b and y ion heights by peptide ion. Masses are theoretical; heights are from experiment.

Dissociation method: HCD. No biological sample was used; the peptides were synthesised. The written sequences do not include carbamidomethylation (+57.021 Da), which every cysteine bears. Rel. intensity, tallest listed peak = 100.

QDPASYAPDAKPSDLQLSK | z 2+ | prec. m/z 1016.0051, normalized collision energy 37
887.483 [100] y8
1298.695 [62] y12
244.093 [39] b2
234.145 [34] y2
588.372 [29] y5
1086.615 [28] y10
347.229 [26] y3
341.146 [17] b3
733.315 [15] b7
1369.732 [15] y13
1015.578 [14] y9
147.113 [13] y1
703.398 [12] y6
475.287 [9] y4
790.430 [7] y7
1201.642 [7] y11
1619.828 [7] y15
499.215 [6] b5
894.462 [6] y17^2
649.851 [5] y12^2

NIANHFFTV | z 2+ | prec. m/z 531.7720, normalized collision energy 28
835.410 [100] y7
219.134 [64] y2
228.134 [52] b2
844.410 [44] b7
697.342 [27] b6
118.086 [26] y1
945.458 [16] b8
650.330 [13] y5
764.373 [13] y6
550.273 [12] b5
299.171 [9] b3
948.494 [6] y8
473.233 [4] b8^2
110.071 [3] imm H
422.709 [3] b7^2
349.174 [2] b6^2
366.202 [2] y3
474.751 [2] y8^2
513.271 [2] y4

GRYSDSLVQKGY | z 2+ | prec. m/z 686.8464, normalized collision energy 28
1006.495 [100] b9
878.437 [93] b8
779.368 [49] b7
367.198 [43] y3
596.309 [41] b11^2
579.252 [21] b5
495.256 [14] y4
666.284 [9] b6
794.441 [8] y7
1134.590 [6] b10
239.103 [5] y2
439.722 [5] b8^2
390.188 [4] b7^2
567.799 [4] b10^2
594.325 [4] y5
182.081 [2] y1
214.130 [2] b2
1159.563 [2] y10
503.751 [1] b9^2

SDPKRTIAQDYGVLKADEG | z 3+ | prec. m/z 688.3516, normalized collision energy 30
788.415 [100] y8
556.788 [71] b10^2
632.325 [71] y6
519.241 [43] y5
930.994 [43] y17^2
951.478 [33] y9
203.066 [29] b2
1066.505 [29] y10
716.365 [24] b13^2
638.320 [19] b11^2
666.831 [19] b12^2
731.393 [19] y7
872.473 [19] b16^2
260.124 [14] y5^2
499.275 [14] b9^2
772.907 [14] b14^2
798.447 [14] b7
869.484 [14] b8
1112.569 [14] b10
391.146 [10] y4
476.243 [10] y9^2
818.420 [10] y15^2
882.468 [10] y16^2
205.082 [5] y2
320.109 [5] y3
399.727 [5] b7^2
1265.601 [5] y12

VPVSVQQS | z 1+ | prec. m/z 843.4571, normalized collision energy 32
383.229 [100] b4
197.128 [73] b2
482.297 [58] b5
610.356 [58] b6
744.389 [50] y7
234.108 [37] y2
362.167 [36] y3
738.414 [36] b7
296.197 [31] b3
548.267 [14] y5

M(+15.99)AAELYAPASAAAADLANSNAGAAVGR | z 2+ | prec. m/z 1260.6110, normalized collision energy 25
1754.878 [100] y20
766.344 [46] b7
695.307 [32] b6
1825.915 [32] y21
532.244 [18] b5
1357.682 [16] y15
1286.645 [15] y14
916.460 [14] y10
1428.719 [14] y16
232.140 [13] y2
1988.978 [13] y22
1215.608 [12] y13
987.497 [11] y11
1586.788 [11] y18
419.159 [10] b4
1100.581 [10] y12
877.943 [7] y20^2
1163.540 [7] b12
1499.756 [7] y17
402.246 [5] y4
219.080 [4] b2
290.117 [4] b3
601.342 [4] y7
1533.725 [4] b16
331.209 [3] y3
530.305 [3] y6
715.385 [3] y8
802.417 [3] y9
934.434 [3] b9
1051.535 [3] y23^2
1092.503 [3] b11
1305.614 [3] b14
175.119 [2] y1

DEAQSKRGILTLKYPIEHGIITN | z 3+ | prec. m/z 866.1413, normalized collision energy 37
245.077 [100] b2
234.108 [46] y2
133.061 [35] y1
316.114 [27] b3
802.444 [27] b14^2
993.536 [19] y9
720.912 [16] b13^2
1312.722 [16] b12
1098.590 [14] b10
654.357 [13] y6
985.506 [13] b9
1069.074 [12] b19^2
1440.817 [11] b13
1156.600 [10] y10
1199.638 [9] b11
549.799 [8] b10^2
600.323 [8] b11^2
656.865 [8] b12^2
1040.563 [8] b18^2
815.401 [7] b7
850.970 [7] b15^2
444.173 [6] b4
783.400 [5] y7
872.422 [5] b8
347.193 [4] y3
436.715 [4] b8^2
493.257 [4] b9^2
907.512 [4] b16^2
1603.880 [4] b14
972.033 [3] b17^2
531.205 [2] b5

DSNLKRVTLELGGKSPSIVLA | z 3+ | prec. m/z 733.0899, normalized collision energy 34
203.139 [100] y2
948.531 [38] b18^2
799.947 [35] b15^2
998.065 [29] b19^2
756.431 [27] b14^2
578.820 [21] b10^2
635.362 [21] b11^2
891.989 [18] b17^2
317.109 [15] b3
1156.632 [11] b10
203.066 [8] b2
514.298 [8] b9^2
813.458 [7] b7
1027.589 [7] b9
692.383 [6] b13^2
714.389 [6] b6
848.473 [6] b16^2
928.546 [6] y10
1269.716 [6] b11
430.193 [5] b4
457.756 [5] b8^2
914.505 [5] b8
302.207 [4] y3
663.872 [4] b12^2
357.698 [3] b6^2
407.233 [3] b7^2
742.440 [3] y15^2
884.538 [3] y17^2
558.288 [2] b5
1041.630 [2] y11

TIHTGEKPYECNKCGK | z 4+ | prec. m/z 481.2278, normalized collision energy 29
569.924 [100] y14^3
578.250 [51] y9^2
385.836 [26] y9^3
524.238 [19] y13^3
785.853 [14] y13^2
735.329 [10] y12^2
215.139 [9] b2
352.198 [9] b3
529.723 [8] y8^2
639.310 [8] b6
364.165 [7] y3
766.333 [6] y6
607.619 [5] y15^3
895.376 [5] y7
147.113 [4] y1
490.555 [4] y12^3
642.297 [4] y10^2
1155.492 [4] y9
383.670 [3] y6^2
448.192 [3] y7^2
492.260 [3] y4
606.303 [3] y5
204.134 [2] y2
428.534 [2] y10^3
510.267 [2] b5
706.818 [2] y11^2
1058.439 [1] y8

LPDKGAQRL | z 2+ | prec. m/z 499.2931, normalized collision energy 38
544.320 [100] y5
787.442 [82] y7
442.751 [76] y8^2
672.415 [73] y6
884.495 [25] y8
336.711 [22] y6^2
394.225 [16] y7^2
487.299 [11] y4
433.746 [10] b8^2
416.262 [6] y3
211.144 [5] b2
326.171 [4] b3
288.203 [3] y2
454.266 [1] b4

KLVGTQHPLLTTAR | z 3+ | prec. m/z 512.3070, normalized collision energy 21
386.240 [100] y7^2
647.367 [60] y12^2
703.909 [60] y13^2
382.724 [20] b7^2

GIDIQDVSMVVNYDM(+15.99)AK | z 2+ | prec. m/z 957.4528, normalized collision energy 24
1173.528 [100] y10
757.319 [56] y6
856.387 [56] y7
741.378 [50] b7
955.455 [43] y8
286.140 [31] b3
1387.623 [28] y12
399.224 [25] b4
1086.496 [25] y9
758.345 [23] y13^2
1058.519 [22] b10
1272.596 [19] y11
1515.682 [18] y13
642.309 [17] b6
480.212 [16] y4
527.282 [15] b5
643.276 [15] y5
1157.587 [14] b11
828.410 [12] b8
959.450 [11] b9
365.185 [9] y3
814.887 [8] y14^2
147.113 [5] y1
218.150 [5] y2
1434.693 [3] b13
171.113 [2] b2

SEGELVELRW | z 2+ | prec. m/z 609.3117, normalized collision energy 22
603.325 [100] y4
217.082 [96] b2
702.393 [91] y5
1001.541 [73] y8
815.477 [60] y6
403.146 [55] b4
516.230 [37] b5
615.298 [30] b6
205.097 [29] y1
474.282 [29] y3
361.198 [28] y2
507.267 [26] b9^2
274.103 [21] b3
1013.526 [18] b9
501.274 [9] y8^2
744.341 [8] b7
944.520 [8] y7
857.425 [5] b8
408.242 [4] y6^2
565.796 [4] y9^2